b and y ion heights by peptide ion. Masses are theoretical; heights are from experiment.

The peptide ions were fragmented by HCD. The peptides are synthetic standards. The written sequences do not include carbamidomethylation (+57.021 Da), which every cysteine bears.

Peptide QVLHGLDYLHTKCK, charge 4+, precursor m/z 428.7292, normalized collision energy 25
147.1128   55 y1;
228.1343   20 b2;
307.1435   16 y2;
337.1761   21 y5²⁺;
393.7182   12 y6²⁺;
435.2384   16 y3;
457.8994   74 y11³⁺;
475.2498   54 y7²⁺;
495.5941   100 y12³⁺;
520.2822   9 b9²⁺;
522.6013   9 b13³⁺;
528.6169   16 y13³⁺;
532.7633   78 y8²⁺;
536.2861   34 y4;
589.3054   7 y9²⁺;
617.8161   68 y10²⁺;
673.3450   27 y5;
686.3455   10 y11²⁺;
703.3830   7 b12²⁺

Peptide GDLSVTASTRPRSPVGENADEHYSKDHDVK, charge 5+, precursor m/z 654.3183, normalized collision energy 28
147.1128   25 y1;
173.0557   42 b2;
246.1812   100 y2;
286.1397   31 b3;
307.1506   2 y5²⁺;
361.2082   5 y3;
373.1718   25 b4;
376.8526   3 y9³⁺;
419.8668   6 y10³⁺;
458.2091   3 y11³⁺;
472.2402   4 b5;
481.8882   7 y12³⁺;
494.7565   5 b10²⁺;
496.2458   10 y8²⁺;
498.2671   20 y4;
519.9025   8 y13³⁺;
564.7753   35 y9²⁺;
573.2878   55 b6;
581.9238   4 y15³⁺;
613.2940   7 y5;
629.2966   45 y10²⁺;
686.8101   36 y11²⁺;
713.3759   26 b14²⁺;
722.3286   31 y12²⁺;
762.9101   15 b15²⁺;
779.3500   36 y13²⁺;
791.4208   25 b16²⁺;
828.4210   17 y7;
855.9421   43 b17²⁺;
872.3821   15 y15²⁺;
912.9636   11 b18²⁺;
991.4843   8 y8;
1005.9956   8 b20²⁺;
1070.5168   4 b21²⁺;
1140.5356   23 y20²⁺

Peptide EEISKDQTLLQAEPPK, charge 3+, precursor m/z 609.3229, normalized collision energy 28
147.1128   30 y1;
171.1128   11 y3²⁺;
244.1656   11 y2;
259.0925   23 b2;
335.1819   17 y6²⁺;
341.2183   100 y3;
391.7240   15 y7²⁺;
470.2609   20 y4;
541.2980   53 y5;
579.3060   11 b10²⁺;
587.3035   14 b5;
620.3326   33 y11²⁺;
643.3353   11 b11²⁺;
669.3566   96 y6;
727.8961   32 y13²⁺;
782.4407   84 y7;
784.4381   44 y14²⁺;
931.4367   18 b8;
1044.5208   13 b9

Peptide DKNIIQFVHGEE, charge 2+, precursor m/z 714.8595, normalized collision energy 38
148.0604   10 y1;
244.1292   55 b2;
277.1030   1 y2;
334.1245   4 y3;
356.7030   1 b6²⁺;
358.1721   49 b3;
423.1931   5 y7²⁺;
471.1834   100 y4;
471.2562   16 b4;
570.2518   15 y5;
584.3402   3 b5;
712.3988   1 b6;
717.3203   9 y6;
845.3788   3 y7;
859.4672   1 b7;
958.4629   8 y8;
1071.5470   2 y9;
1185.5898   2 y10

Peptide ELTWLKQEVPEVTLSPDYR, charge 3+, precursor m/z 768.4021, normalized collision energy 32
175.1190   40 y1;
243.1339   71 b2;
338.1823   100 y2;
530.2609   12 b4;
550.2620   34 y4;
588.7984   41 y10²⁺;
637.2940   77 y5;
750.3781   60 y6;
851.4258   89 y7;
877.4722   17 b15²⁺;
950.4942   59 y8;
1028.5411   46 b8;
1079.5367   32 y9;
1127.6095   45 b9;
1176.5895   76 y10

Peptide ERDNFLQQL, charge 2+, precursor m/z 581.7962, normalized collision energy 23
132.1019   15 y1;
260.1605   39 y2;
388.1903   9 b6²⁺;
452.2196   22 b7²⁺;
516.2489   43 b8²⁺;
662.2892   23 b5;
775.3734   63 b6;
903.4319   100 b7;
1031.4905   19 b8